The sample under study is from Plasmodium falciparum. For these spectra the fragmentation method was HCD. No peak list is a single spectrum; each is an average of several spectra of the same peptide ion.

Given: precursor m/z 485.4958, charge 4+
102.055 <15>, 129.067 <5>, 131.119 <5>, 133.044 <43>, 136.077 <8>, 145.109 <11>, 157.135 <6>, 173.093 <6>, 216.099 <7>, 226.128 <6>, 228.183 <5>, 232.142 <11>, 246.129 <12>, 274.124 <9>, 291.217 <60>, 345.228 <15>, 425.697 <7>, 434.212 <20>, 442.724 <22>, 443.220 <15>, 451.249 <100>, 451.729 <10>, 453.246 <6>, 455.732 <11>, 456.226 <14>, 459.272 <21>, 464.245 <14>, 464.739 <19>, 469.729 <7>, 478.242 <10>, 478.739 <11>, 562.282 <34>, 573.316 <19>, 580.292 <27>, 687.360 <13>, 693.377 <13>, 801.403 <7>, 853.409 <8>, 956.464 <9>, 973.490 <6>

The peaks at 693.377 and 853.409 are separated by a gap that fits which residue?
Gap of 160.032 observed, consistent with residue mass 160.031 for cysteine (C) with carbamidomethylation.

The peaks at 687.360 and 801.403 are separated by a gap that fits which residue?
The step is 114.043; asparagine (N) has residue mass 114.043 and matches it.

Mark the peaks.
{"291.217": "y1 +K[+144.1021]", "451.249": "y2 +C[+57.0215]", "226.128": "y2^2+", "580.292": "y3 +E", "693.377": "y4 +L", "853.409": "y5 +C[+57.0215]", "232.142": "b1 +[+144.1021]-S", "345.228": "b2 +I", "459.272": "b3 +N", "573.316": "b4 +N", "687.360": "b5 +N", "801.403": "b6 +N", "973.490": "b8 +TA", "562.282": "y3-H2O", "956.464": "b8-NH3", "173.093": "internal TA", "216.099": "internal NT", "246.129": "internal LC[+57.0215]-CO", "274.124": "internal LC[+57.0215]", "456.226": "internal INNN", "102.055": "imm E", "133.044": "imm C(cam)", "145.109": "whole tag"}

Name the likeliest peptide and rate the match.
[+144.1021]-SINNNNTALC[+57.0215]LEC[+57.0215]K[+144.1021]
Match confidence: 99%
Also possible: none